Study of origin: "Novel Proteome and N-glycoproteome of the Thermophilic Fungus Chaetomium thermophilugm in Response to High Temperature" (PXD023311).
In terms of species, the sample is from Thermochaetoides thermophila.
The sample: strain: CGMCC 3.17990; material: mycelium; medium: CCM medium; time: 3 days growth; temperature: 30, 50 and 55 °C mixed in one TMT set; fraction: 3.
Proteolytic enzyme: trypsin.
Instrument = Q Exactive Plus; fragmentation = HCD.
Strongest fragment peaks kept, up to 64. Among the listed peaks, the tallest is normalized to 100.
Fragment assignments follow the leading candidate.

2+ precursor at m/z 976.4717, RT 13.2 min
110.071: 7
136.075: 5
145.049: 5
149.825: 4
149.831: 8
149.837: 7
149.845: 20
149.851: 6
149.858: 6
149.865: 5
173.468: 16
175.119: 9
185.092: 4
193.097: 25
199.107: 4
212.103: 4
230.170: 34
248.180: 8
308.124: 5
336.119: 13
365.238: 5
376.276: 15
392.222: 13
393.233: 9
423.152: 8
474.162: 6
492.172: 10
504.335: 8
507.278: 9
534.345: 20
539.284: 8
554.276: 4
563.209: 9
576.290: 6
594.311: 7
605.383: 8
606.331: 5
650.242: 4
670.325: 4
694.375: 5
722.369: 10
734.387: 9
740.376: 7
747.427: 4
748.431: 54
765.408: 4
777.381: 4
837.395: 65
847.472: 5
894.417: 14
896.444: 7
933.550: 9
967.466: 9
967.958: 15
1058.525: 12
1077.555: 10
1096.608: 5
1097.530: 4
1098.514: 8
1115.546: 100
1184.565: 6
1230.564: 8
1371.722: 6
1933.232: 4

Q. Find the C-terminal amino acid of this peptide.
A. That is arginine (R).

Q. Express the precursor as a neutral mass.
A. Mass (neutral) 1950.929 Da, computed as (m/z − 1.00728) × 2.

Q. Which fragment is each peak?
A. {"136.08": "Imm-Y", "175.12": "y1", "185.09": "int(PS)", "230.17": "tag ion", "365.24": "a1", "393.23": "b1", "507.28": "b2", "594.31": "b3", "694.38": "a4", "722.37": "b4", "777.38": "y7", "837.40": "b5", "894.42": "b6", "967.47": "parent-H2O++", "967.96": "parent-NH3++", "1058.53": "y10", "1097.53": "y11-H2O", "1098.51": "y11-NH3", "1115.55": "y11", "1230.56": "y12"}

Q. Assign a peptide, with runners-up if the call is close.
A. (tmt)-YNSQN(deam)GPPSTSQQASR - 0.99

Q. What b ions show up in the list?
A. b1, b2, b3, b4, b5 and b6.